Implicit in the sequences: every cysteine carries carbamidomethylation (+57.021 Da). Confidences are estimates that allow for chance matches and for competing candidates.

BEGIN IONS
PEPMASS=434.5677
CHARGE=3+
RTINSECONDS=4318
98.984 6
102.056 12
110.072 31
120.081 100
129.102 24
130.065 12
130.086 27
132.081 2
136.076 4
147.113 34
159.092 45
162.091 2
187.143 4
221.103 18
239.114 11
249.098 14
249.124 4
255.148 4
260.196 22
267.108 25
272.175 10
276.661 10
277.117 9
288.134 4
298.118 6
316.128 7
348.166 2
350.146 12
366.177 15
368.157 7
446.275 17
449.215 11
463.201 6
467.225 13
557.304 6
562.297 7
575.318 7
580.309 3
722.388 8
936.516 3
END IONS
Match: VEHTLFEWLK - confident
Monoisotopic mass: 1300.6816 Da | Bonds covered: 7 of 9 | Stretches of unproven order: V1-H3
Annotated peaks: y1 147.113; y2 260.196; y3 446.275; y4 575.318; y5 722.388; y7 936.516; b3 366.177; b4 467.225; b5 580.309; y1-H2O 129.102; y1-NH3 130.086; y4-H2O 557.304; b3-H2O 348.166; b4-H2O 449.215; b5-H2O 562.297; HT-H2O internal 221.103; HT internal 239.114; EH-H2O internal 249.098; FE-CO internal 249.124; EH internal 267.108; FE internal 277.117; EW-CO internal 288.134; EW-H2O internal 298.118; EW internal 316.128; EHT-H2O internal 350.146; EHT internal 368.157; FEW internal 463.201; imm(E) 102.056; imm(H) 110.072; imm(F) 120.081; imm(W) 159.092

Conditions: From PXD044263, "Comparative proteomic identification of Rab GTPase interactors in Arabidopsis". Source species: Arabidopsis thaliana. Sample details: strain: Col-0; material: roots; treatment: naphthyl acetic acid; dose: 5 µM; time: 3 days after treatment (17 days growth); medium: 0.3x Murashige and Skoog, 1% sucrose, liquid; extract: anti-GFP co-immunoprecipitation of crosslinked microsomes. Enzymatic digestion was performed using trypsin. Which instrument? Q Exactive.